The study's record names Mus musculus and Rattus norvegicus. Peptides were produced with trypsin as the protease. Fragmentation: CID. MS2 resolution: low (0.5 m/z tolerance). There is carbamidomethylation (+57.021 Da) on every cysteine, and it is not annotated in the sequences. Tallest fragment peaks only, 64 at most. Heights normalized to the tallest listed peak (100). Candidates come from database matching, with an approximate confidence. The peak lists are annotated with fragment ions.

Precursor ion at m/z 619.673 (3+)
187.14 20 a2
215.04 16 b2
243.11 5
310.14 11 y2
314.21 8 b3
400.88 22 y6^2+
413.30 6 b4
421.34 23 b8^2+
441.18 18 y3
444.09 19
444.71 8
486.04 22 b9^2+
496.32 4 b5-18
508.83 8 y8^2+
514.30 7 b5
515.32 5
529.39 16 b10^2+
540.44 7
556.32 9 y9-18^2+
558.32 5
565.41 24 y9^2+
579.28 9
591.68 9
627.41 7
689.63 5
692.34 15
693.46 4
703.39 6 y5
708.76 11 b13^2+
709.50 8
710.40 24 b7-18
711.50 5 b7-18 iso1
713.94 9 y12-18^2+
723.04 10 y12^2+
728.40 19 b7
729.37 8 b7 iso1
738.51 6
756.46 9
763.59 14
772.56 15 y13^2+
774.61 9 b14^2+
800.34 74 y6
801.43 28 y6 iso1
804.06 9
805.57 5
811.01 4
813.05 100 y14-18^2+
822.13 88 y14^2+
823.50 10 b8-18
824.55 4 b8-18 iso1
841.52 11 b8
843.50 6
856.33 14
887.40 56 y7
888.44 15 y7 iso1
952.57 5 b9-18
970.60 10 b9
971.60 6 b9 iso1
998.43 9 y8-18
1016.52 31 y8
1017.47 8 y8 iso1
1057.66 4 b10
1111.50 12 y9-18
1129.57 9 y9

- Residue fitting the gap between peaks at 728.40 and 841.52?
  With a residue mass of 113.08, leucine or isoleucine (L/I) matches the gap of 113.12.

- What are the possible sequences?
  TIVVTTILESPYVMYK [almost certain, 99%]

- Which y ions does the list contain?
  y2, y3, y5, y6, y7, y8, y9, y12, y13 and y14.

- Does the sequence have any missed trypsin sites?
  No.

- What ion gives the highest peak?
  The peak at m/z 813.05 belongs to y14-18^2+, i.e. the last 14 residues (VVTTILESPYVMYK), charge 2+ after loss of water.